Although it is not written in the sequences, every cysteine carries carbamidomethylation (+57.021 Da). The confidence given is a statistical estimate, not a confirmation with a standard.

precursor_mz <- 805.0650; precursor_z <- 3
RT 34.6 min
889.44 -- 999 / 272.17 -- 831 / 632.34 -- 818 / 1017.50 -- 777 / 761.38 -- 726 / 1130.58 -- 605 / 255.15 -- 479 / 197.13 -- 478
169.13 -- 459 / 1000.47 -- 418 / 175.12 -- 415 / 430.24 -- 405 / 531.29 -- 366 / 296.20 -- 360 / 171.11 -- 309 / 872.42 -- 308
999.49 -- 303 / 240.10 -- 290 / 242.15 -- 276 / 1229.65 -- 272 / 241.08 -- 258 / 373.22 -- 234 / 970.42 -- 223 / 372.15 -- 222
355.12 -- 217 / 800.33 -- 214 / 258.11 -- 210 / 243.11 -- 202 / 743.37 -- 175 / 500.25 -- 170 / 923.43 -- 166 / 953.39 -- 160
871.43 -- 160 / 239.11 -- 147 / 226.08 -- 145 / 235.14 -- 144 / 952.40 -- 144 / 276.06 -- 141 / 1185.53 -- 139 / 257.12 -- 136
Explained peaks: 889.44 is y8, 272.17 is y2, 632.34 is y6, 1017.50 is y9, 761.38 is y7, 1130.58 is y10, 255.15 is y2-NH3, 197.13 is internal PV, 169.13 is internal PV-CO, 1000.47 is y9-NH3, 175.12 is y1, 430.24 is y4, 531.29 is y5, 296.20 is internal PVV, 171.11 is b2, 872.42 is y8-NH3, 999.49 is y9-H2O, 240.10 is internal QE-H2O, 242.15 is internal IQ, 1229.65 is y11, 373.22 is y3, 970.42 is b9-H2O, 372.15 is internal ENQ, 258.11 is internal QE, 243.11 is internal NQ, 743.37 is y7-H2O, 500.25 is y9-H2O++, 871.43 is y8-H2O, 257.12 is internal QQ
Best hit: AVEENQESTPVVIQQETTGTPR, probability 0.99
PTMs: none
Elemental formula: C100H165N29O40
Calculated mass: 2412.1769 Da
Precursor mass error: -1.5 ppm
Intensity explained: 86%
Protein match: Fibronectin (FN1, P02751)
Protein's organism: Homo sapiens
Measured neutral mass: 2412.173 Da
Order not shown by the fragments: A1-V2, E3-V11

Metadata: The sample was prepared from Homo sapiens. Sample details: health: Merkel cell carcinoma; material: extracellular vesicles (exosomes) from cell culture; strain: MCC13. Ions fragmented via HCD.